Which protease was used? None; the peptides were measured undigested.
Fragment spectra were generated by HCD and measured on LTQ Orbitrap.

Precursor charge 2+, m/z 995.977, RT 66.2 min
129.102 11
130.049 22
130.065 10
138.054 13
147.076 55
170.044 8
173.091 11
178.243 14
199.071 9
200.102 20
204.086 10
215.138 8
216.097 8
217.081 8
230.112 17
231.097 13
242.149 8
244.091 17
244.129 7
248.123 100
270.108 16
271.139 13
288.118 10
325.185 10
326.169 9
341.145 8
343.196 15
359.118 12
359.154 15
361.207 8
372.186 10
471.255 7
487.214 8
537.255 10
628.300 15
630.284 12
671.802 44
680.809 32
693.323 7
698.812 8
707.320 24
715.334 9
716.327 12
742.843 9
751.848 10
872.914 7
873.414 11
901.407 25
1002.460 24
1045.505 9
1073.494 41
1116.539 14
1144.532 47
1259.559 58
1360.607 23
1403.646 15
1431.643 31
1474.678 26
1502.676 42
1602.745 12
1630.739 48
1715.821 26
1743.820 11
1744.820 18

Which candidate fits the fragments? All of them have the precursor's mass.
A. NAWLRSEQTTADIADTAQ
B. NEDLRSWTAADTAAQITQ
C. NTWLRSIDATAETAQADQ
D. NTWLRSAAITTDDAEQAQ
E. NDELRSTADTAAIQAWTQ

Best fit: B
The number of matched b and y ions is 1 for A, 22 for B, 2 for C, 2 for D and 7 for E.

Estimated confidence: confident
Peak labels:
mz,ion
130.05,y1-NH3
147.08,y1
173.09,int. TA
199.07,int. DT-H2O
200.10,int. AQ
215.14,int. IT
216.10,a2
217.08,int. DT
230.11,y2-H2O
231.10,y2-NH3
242.15,int. QI
244.09,b2
244.13,int. TAA
248.12,y2
270.11,int. ADT-H2O
271.14,int. AAQ
288.12,int. ADT
343.20,y3-H2O
359.12,b3
359.15,int. TAAD
361.21,y3
372.19,int. TAAQ
471.26,y4-H2O
537.26,b9²⁺
628.30,b5
630.28,b11²⁺
671.80,b12-H2O²⁺
680.81,b12²⁺
707.32,b13-H2O²⁺
715.33,b6
716.33,b13²⁺
742.84,b14-H2O²⁺
751.85,b14²⁺
873.41,a7
901.41,b7
1002.46,b8
1045.51,a9
1073.49,b9
1116.54,a10
1144.53,b10
1259.56,b11
1360.61,b12
1403.65,a13
1431.64,b13
1474.68,a14
1502.68,b14
1602.75,a15
1630.74,b15
1715.82,a16
1743.82,b16
1744.82,b16+i